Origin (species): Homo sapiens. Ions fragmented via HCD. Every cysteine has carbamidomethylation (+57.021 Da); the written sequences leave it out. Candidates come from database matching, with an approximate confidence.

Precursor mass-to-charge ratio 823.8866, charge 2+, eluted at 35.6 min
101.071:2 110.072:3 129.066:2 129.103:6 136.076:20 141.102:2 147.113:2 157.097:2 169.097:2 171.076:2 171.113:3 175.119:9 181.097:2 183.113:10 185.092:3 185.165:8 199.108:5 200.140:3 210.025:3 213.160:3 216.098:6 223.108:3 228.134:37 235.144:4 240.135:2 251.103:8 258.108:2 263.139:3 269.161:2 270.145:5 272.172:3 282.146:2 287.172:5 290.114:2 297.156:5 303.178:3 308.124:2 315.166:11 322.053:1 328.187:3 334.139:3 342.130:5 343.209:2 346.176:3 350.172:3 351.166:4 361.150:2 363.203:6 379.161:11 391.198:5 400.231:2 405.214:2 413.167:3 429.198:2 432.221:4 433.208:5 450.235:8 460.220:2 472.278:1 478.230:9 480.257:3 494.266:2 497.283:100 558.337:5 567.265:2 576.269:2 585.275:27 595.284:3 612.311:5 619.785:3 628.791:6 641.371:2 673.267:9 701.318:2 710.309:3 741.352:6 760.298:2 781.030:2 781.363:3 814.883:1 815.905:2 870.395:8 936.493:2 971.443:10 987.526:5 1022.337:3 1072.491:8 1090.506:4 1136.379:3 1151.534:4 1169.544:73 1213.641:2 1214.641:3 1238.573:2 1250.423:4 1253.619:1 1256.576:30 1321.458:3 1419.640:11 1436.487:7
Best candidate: GAVYSPTTEEDPGPAR
Confidence in the match: near certain
Theoretical neutral mass: 1645.7584 Da
Bonds covered: 13 of 15
Organism: Homo sapiens
Identified fragments:
m/z 101.071: a2
m/z 129.066: b2
m/z 136.076: immonium Y
m/z 141.102: internal PA-CO
m/z 157.097: internal SP-CO
m/z 169.097: internal PA
m/z 171.113: internal AV
m/z 175.119: y1
m/z 181.097: internal PT-H2O
m/z 185.092: internal SP
m/z 199.108: internal PT
m/z 200.140: a3
m/z 223.108: internal YS-CO
m/z 228.134: b3
m/z 235.144: internal VY-CO
m/z 251.103: internal YS
m/z 263.139: internal VY
m/z 342.130: internal EDP
m/z 343.209: y3
m/z 350.172: internal VYS
m/z 363.203: a4
m/z 391.198: b4
m/z 400.231: y4
m/z 429.198: internal PTTE
m/z 450.235: a5
m/z 460.220: b5-H2O
m/z 478.230: b5
m/z 480.257: y5-NH3
m/z 497.283: y5
m/z 576.269: y11-H2O²⁺
m/z 585.275: y11²⁺
m/z 595.284: y6-NH3
m/z 612.311: y6
m/z 619.785: y12-H2O²⁺
m/z 628.791: y12²⁺
m/z 673.267: internal PTTEED
m/z 701.318: y13-H2O²⁺
m/z 741.352: y7
m/z 814.883: precursor-H2O²⁺
m/z 870.395: y8
m/z 971.443: y9
m/z 1072.491: y10
m/z 1151.534: y11-H2O
m/z 1169.544: y11
m/z 1238.573: y12-H2O
m/z 1256.576: y12
m/z 1419.640: y13